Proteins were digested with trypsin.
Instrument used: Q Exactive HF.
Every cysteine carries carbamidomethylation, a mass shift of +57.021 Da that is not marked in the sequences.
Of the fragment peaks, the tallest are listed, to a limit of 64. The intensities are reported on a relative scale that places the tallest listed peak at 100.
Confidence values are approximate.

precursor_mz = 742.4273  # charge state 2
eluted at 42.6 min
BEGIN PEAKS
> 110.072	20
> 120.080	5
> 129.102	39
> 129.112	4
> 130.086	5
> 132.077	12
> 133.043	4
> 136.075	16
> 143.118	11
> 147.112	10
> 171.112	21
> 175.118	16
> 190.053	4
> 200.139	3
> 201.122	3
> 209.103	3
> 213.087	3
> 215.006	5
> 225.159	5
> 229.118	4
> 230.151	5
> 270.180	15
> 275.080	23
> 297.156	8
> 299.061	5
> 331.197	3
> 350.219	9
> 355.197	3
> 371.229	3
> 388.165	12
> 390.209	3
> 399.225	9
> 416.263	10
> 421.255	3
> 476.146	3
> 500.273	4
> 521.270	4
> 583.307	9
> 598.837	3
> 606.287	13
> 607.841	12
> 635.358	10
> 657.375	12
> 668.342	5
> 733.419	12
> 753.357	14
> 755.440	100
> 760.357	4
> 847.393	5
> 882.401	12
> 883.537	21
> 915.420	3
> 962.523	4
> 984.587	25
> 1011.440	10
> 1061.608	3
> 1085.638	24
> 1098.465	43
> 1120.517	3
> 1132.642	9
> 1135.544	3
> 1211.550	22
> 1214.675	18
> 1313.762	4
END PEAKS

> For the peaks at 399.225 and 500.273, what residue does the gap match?
It works out to 101.048, which fits threonine (T) (residue mass 101.048).

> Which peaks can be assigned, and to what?
mz,ion
175.118,y1
416.263,y3
755.440,y6
883.537,y7
984.587,y8
1085.638,y9
1214.675,y10
607.841,y10 2+
1313.762,y11
657.375,y11 2+
171.112,b2
270.180,b3
399.225,b4
500.273,b5
598.837,y10-H2O 2+
583.307,b6-H2O
143.118,a2
371.229,a4
733.419,precursor-H2O 2+
201.122,internal VE-CO
229.118,internal VE
230.151,internal TK
331.197,internal TTK
129.112,imm R

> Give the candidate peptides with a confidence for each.
1. GLVETTKPLEIQR [99%]
Likely interfering peptide: NCLSEEFSEQSR, charge 2, m/z 743.32; its peaks: b2 275.080, b3 388.165, y3 390.209, y5 606.287, y6 753.357, y7 882.401, y8 1011.440, y9 1098.465, y10 1211.550